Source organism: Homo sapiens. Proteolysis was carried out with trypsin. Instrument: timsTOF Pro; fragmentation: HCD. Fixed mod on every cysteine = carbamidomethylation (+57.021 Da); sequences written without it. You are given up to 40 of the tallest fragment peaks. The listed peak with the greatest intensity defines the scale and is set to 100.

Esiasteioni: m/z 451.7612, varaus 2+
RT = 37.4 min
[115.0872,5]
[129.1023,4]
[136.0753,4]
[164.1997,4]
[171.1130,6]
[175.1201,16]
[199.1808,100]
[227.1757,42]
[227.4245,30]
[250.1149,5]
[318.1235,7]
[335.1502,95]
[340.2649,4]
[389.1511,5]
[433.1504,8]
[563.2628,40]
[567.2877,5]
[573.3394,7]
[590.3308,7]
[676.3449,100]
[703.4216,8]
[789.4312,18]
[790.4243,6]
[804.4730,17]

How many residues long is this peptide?
7 residues.

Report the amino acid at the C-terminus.
The residue is arginine (R).

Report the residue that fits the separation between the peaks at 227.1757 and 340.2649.
The gap amounts to 113.0892; the matching residue is leucine or isoleucine (L/I) at residue mass 113.0841.

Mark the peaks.
* 199.1808 = a(2)
* 676.3449 = y(5)
* 335.1502 = y(2)
* 227.1757 = b(2)
* 563.2628 = y(4)
* 789.4312 = y(6)
* 175.1201 = y(1)
* 433.1504 = y(3)-NH3
* 318.1235 = y(2)-NH3
* 389.1511 = internal-LDC
* 340.2649 = b(3)

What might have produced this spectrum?
LLLLDCR - 99%

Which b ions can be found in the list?
b2 and b3.